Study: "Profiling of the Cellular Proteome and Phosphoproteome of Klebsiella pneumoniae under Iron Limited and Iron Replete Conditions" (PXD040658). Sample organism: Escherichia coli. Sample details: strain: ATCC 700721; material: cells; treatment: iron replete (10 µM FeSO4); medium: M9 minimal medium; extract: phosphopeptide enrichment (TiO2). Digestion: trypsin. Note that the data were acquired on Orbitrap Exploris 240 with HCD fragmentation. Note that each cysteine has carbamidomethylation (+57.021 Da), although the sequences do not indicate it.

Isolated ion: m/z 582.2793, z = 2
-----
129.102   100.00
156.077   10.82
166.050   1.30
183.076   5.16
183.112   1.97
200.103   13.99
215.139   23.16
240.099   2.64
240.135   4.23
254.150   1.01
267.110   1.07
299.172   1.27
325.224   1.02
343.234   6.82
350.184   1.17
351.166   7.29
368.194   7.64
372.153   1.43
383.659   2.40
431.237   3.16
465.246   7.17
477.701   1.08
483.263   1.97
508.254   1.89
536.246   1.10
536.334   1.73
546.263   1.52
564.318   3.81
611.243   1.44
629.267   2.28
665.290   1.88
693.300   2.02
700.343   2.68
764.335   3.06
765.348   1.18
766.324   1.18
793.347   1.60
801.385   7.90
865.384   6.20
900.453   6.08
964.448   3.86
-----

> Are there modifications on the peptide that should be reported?
Yes, this peptide carries oxidation on M6.

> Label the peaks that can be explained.
- y4, 431.24
- y5 +D, 546.26
- y6 +M(+15.99), 693.30
- y7 +A, 764.34
- y8 +T, 865.38
- y9 +V, 964.45
- b2 +AQ, 200.10
- b3 +V, 299.17
- y8-CH4SO, 801.39
- y9-CH4SO, 900.45
- b2-NH3, 183.08

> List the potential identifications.
AQVTAM(+15.99)DAGQR - high, 99%

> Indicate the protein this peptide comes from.
Glutathione-binding protein GsiB (gsiB, Q8X6V9), residues 378 to 388.

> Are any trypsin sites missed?
There are none.

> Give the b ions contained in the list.
b2 and b3.

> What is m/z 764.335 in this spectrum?
The m/z 764.335 peak is y7, meaning the last 7 residues (AMDAGQR), charge 1+.